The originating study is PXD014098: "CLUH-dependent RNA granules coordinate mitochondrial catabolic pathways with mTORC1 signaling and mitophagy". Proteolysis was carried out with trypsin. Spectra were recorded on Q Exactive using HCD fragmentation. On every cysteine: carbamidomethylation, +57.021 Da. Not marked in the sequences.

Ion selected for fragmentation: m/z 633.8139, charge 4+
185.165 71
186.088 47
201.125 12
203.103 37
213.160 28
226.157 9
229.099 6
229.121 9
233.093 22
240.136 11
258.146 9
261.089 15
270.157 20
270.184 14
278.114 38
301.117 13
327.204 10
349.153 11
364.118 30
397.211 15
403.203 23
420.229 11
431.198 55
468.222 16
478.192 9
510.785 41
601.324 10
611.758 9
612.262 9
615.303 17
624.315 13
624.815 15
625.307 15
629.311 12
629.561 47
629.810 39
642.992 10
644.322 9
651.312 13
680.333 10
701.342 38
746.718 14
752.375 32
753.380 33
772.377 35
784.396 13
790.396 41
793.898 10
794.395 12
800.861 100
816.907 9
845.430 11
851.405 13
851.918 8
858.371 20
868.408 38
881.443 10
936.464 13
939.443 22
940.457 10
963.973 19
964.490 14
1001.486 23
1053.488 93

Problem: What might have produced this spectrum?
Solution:
#1 YNAEKPKN(deam)AIHTYTQAGSHMAAK - fairly confident, 90%

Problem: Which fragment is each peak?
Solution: y_4 = 420.23 | y_6 +SH = 644.32 | y_7 +G = 701.34 | y_8 +A = 772.38 | y_10 +TQ = 1001.49 | y_13(3+) +HTY = 468.22 | y_15(2+) +AI = 793.90 | y_16(2+) +N(deam) = 851.41 | y_18(2+) +PK = 963.97 | y_18(3+) = 642.99 | y_21(3+) +AEK = 752.38 | y_22(3+) +N = 790.40 | b_2 +YN = 278.11 | b_3 +A = 349.15 | b_4 +E = 478.19 | b_14(2+) = 816.91 | y_2-NH3 = 201.13 | y_4-NH3 = 403.20 | b_2-NH3 = 261.09 | b_17-NH3(2+) = 936.46 | parent-H2O(4+) = 629.31 | parent-NH3(4+) = 629.56 | parent-NH3(4+)+i = 629.81 | y_15(2+)+i = 794.40

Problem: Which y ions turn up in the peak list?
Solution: y4, y6, y7, y8, y10, y13, y15, y16, y18, y21 and y22.